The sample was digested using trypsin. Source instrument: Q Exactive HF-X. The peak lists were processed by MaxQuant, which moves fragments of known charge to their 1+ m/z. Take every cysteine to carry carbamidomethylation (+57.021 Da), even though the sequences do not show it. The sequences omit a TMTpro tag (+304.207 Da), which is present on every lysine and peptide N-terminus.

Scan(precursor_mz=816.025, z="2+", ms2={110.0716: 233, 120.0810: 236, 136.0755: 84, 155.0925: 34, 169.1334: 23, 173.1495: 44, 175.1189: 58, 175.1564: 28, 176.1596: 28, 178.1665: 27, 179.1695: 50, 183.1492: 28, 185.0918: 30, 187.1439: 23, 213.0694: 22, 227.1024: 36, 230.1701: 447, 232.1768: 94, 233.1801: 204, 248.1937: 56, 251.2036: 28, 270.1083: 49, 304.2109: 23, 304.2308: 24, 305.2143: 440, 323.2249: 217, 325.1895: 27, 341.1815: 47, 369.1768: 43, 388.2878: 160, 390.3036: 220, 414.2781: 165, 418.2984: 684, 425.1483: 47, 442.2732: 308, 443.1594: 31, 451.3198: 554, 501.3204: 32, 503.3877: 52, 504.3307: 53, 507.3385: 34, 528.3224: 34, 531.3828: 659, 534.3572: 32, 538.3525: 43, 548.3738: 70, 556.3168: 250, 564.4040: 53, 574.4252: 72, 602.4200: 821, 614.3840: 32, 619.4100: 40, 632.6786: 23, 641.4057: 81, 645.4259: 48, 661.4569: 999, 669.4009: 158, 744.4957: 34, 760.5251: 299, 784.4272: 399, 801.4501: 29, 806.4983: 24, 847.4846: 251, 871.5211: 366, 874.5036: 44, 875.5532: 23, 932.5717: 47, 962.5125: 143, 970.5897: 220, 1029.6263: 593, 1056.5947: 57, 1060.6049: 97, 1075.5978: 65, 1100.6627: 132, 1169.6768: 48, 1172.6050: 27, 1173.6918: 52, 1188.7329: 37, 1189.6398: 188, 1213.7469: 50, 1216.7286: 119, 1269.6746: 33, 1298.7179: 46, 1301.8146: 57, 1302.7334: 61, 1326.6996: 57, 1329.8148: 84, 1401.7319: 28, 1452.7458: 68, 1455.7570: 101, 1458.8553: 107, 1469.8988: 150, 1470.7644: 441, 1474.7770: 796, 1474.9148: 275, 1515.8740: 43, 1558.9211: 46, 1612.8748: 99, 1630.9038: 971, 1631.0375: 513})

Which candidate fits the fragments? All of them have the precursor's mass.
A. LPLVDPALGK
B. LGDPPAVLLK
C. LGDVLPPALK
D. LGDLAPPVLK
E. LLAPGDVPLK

E; LLAPGDVPLK. Matched b and y ion counts: 3 for A, 4 for B, 4 for C, 6 for D and 14 for E.

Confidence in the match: high
Marked peaks: int PGD 270.1083; whole tag 305.2143; int PGDV 369.1768; a1 390.3036; b1 418.2984; y1 451.3198; a2 503.3877; b2 531.3828; y2 564.4040; a3 574.4252; b3 602.4200; y3 661.4569; y4 760.5251; b6 871.5211; y5 875.5532; y6 932.5717; b7 970.5897; y7 1029.6263; y8 1100.6627; y9 1213.7469; p 1631.0375